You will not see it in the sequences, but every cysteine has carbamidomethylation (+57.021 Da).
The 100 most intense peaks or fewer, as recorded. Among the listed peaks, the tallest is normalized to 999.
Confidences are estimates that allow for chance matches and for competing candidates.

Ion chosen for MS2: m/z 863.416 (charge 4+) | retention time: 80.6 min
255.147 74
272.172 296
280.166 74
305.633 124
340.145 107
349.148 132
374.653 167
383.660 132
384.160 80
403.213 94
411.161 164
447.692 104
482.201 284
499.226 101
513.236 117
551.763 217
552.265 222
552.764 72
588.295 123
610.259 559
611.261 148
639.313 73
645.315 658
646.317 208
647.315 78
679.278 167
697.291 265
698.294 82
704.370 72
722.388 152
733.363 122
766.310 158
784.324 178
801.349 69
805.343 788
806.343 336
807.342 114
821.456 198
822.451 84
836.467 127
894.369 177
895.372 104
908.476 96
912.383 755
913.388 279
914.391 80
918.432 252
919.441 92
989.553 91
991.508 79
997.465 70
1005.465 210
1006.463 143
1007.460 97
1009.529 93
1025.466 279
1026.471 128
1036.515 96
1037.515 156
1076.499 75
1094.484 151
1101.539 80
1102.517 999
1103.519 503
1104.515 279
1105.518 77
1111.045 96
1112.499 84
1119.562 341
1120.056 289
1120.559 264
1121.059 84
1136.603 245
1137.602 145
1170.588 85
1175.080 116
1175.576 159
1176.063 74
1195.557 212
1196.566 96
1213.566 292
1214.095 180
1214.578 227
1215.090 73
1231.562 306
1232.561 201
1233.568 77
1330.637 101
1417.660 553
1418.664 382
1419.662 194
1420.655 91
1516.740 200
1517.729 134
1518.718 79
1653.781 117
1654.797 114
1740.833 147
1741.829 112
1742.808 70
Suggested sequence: HGSEAQSSQLSTPSSLLSHVSVEPSLCGGQMPR (0.99)
PTMs: only the fixed ones
Calculated monoisotopic mass: 3449.6304 Da
Bond coverage: 23 of 32
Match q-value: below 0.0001
Organism: Toxoplasma gondii
Order not fixed by the main ion series: H1-E4, P13-L17, G29-Q30, P32-R33
Labelled peaks: y2-NH3 255.147 | y2 272.172 | b6^2 305.633 | b7-H2O^2 340.145 | b7^2 349.148 | b8-H2O^2 383.660 | b8-H2O^2 M+1 384.160 | y3 403.213 | b4 411.161 | b9-H2O^2 447.692 | b5 482.201 | b10^2 513.236 | y10^2 551.763 | y10^2 M+1 552.265 | y10^2 M+2 552.764 | y5 588.295 | b6 610.259 | b6 M+1 611.261 | y6 645.315 | y6 M+1 646.317 | y6 M+2 647.315 | b7-H2O 679.278 | b7 697.291 | b7 M+1 698.294 | b8-H2O 766.310 | b8 784.324 | y7 805.343 | y7 M+1 806.343 | y7 M+2 807.342 | b9-H2O 894.369 | b9-H2O M+1 895.372 | b9 912.383 | b9 M+1 913.388 | b9 M+2 914.391 | y8 918.432 | y8 M+1 919.441 | y9 1005.465 | y9 M+1 1006.463 | y9 M+2 1007.460 | b10 1025.466 | b10 M+1 1026.471 | b11-H2O 1094.484 | b22-H2O^2 1101.539 | y10 1102.517 | y10 M+1 1103.519 | y10 M+2 1104.515 | y10 M+3 1105.518 | y21-NH3^2 1111.045 | b11 1112.499 | y21^2 1119.562 | y21^2 M+1 1120.056 | y21^2 M+2 1120.559 | y21^2 M+3 1121.059 | b23^2 1175.080 | b23^2 M+1 1175.576 | y11 1231.562 | y11 M+1 1232.561 | y11 M+2 1233.568 | y12 1330.637 | y13 1417.660 | y13 M+1 1418.664 | y13 M+2 1419.662 | y13 M+3 1420.655 | y14 1516.740 | y15 1653.781 | y15 M+1 1654.797 | y16 1740.833 | y16 M+1 1741.829

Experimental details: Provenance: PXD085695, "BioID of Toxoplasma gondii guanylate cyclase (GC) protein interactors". Sample species: Toxoplasma gondii RH. Sample details: strain: RH; material: tachyzoites (purified from human foreskin fibroblasts); treatment: biotin 160 µM; time: 18 h; medium: D10 medium on human foreskin fibroblasts; extract: streptavidin pull-down of biotinylated proteins, on-bead trypsin digest. Proteolytic enzyme: trypsin. Analysis was carried out on Q Exactive.